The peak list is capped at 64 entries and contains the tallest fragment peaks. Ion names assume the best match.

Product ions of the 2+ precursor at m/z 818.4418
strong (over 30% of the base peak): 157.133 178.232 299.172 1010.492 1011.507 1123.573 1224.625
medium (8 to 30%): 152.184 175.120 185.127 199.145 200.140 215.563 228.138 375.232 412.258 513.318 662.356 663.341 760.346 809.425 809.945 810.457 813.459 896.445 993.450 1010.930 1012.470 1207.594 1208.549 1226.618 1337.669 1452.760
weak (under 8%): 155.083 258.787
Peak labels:
mz,ion
175.120,y1+ +R
375.232,y3+ +LS
662.356,y6+ +GTE
809.425,y7+ +F
896.445,y8+ +S
1010.492,y9+ +N
1123.573,y10+ +L
1224.625,y11+ +T
185.127,b2+ +AI
299.172,b3+ +N
412.258,b4+ +I
993.450,y9-NH3+
1207.594,y11-NH3+
157.133,a2+
Candidates:
1. AINITLNSFGTELSR, probability 99%
Chemical formula: C71H118N20O24
Theoretical neutral mass: 1634.8628 Da
Precursor error: +3.8 ppm
Cleavages seen: 10 of 14
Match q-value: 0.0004

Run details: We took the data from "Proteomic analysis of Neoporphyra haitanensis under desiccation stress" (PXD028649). Organism(s): Pyropia haitanensis. Sample conditions: material: thalli; treatment: hydrated (control). Cleaved with trypsin. These are HCD spectra acquired on Orbitrap Fusion Lumos.